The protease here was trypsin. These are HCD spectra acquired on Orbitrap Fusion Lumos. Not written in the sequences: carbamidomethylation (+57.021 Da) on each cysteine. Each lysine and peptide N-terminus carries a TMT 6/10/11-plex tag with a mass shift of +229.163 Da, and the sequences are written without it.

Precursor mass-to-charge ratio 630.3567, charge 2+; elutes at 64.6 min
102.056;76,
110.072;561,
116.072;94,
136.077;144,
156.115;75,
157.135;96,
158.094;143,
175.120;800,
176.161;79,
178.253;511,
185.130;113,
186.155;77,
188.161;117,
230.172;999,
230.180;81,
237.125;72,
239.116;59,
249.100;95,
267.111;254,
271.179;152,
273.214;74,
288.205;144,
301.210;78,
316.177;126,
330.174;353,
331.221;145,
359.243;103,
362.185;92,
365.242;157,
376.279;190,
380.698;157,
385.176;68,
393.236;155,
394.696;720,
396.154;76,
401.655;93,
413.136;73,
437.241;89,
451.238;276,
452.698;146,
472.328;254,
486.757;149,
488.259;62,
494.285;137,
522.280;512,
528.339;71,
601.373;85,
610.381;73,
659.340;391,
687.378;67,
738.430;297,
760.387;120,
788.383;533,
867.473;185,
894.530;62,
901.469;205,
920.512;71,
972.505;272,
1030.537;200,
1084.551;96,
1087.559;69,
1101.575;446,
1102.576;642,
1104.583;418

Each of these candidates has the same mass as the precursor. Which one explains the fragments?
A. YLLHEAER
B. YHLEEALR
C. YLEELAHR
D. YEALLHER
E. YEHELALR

Candidate E. Matched b and y ions per candidate: 3 for A, 9 for B, 3 for C, 5 for D and 16 for E.

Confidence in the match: near certain, 99%
Marked peaks: immonium E 102.056, immonium H 110.072, immonium Y 136.077, int(LA-CO) 157.135, y1-NH3 158.094, y1 175.120, int(LA) 185.130, whole tag 230.172, int(EH-CO) 239.116, int(EH-H2O) 249.100, int(EH) 267.111, y2-NH3 271.179, y2 288.205, y3 359.243, a1 365.242, b1 393.236, b4++ 394.696, int(EHE) 396.154, b5++ 451.238, y4 472.328, b6++ 486.757, a2 494.285, b2 522.280, y5 601.373, b3 659.340, y6 738.430, a4 760.387, b4 788.383, y7 867.473, b5 901.469, b6 972.505